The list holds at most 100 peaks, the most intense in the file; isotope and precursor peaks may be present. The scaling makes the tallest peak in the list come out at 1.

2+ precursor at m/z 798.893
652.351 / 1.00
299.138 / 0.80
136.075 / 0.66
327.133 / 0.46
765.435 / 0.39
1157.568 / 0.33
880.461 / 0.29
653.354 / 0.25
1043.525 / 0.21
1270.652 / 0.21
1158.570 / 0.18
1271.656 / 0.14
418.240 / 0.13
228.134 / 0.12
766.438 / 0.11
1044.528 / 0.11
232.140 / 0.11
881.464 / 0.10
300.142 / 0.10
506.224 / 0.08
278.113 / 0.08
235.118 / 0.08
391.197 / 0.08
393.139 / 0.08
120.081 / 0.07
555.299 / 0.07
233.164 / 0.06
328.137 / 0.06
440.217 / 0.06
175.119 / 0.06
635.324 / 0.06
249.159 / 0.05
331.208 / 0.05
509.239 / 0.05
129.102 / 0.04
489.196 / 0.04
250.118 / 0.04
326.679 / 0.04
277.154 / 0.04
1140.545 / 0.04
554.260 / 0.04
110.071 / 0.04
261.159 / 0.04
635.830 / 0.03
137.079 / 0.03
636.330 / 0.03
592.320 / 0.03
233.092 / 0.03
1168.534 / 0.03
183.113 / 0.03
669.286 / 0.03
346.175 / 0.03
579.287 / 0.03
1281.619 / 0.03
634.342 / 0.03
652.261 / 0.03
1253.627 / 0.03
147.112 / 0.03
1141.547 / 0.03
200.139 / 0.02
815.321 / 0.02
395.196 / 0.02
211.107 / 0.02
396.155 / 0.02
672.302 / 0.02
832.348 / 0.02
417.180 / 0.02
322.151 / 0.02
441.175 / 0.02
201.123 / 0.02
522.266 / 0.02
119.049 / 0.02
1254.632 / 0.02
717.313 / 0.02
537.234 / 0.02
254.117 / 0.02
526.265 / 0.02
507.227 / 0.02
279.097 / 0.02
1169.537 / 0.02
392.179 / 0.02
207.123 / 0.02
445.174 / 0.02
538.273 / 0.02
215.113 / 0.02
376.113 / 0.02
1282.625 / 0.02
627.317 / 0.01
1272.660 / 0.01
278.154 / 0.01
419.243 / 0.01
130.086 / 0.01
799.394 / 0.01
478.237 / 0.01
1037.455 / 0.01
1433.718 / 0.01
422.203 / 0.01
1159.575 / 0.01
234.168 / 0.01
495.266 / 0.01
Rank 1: unidentified

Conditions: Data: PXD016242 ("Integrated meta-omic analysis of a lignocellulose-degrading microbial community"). Recorded for this sample: organism: SEM1b microbial consortium (Ruminiclostridium thermocellum, Coprothermobacter proteolyticus, Methanothermobacter thermautotrophicus and others); material: cells from culture; medium: spruce cellulose medium; time: 18 h. Protease for the digest: trypsin. Instrument: Q Exactive; fragmentation: HCD.